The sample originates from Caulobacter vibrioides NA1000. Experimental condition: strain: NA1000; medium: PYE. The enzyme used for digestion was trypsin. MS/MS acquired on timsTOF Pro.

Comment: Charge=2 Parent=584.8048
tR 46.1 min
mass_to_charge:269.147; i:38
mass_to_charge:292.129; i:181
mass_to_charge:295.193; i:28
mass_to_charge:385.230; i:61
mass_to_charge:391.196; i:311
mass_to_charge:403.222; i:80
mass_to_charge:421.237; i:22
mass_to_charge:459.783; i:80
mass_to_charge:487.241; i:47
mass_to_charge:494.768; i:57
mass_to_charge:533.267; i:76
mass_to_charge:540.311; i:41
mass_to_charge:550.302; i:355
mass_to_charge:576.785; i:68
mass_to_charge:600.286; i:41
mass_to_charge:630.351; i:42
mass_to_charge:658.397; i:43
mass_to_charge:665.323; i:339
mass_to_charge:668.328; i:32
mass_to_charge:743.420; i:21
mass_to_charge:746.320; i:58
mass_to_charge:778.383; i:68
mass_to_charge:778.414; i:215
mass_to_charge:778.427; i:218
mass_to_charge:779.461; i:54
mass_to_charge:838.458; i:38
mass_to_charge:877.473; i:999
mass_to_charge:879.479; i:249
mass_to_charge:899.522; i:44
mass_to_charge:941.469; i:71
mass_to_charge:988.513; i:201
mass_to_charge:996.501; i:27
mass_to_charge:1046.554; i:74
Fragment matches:
mz,ion
403.22,y3 +LDR
550.30,y4 +F
665.32,y5 +D
778.41,y6 +L
877.47,y7 +V
292.13,b2 +YQ
391.20,b3 +V
879.48,b7
533.27,y4-NH3
988.51,y8-NH3
494.77,y8-NH3++
Likeliest peptide: YQVLDFLDR (almost certain, 99%)
Modifications: none; Intensity explained: 72%; Bond coverage: 6 of 8; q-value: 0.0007; Observed mass: 1167.595 Da; Specificity: one end was not made by the enzyme; Order not shown by the fragments: Y1-Q2, D8-R9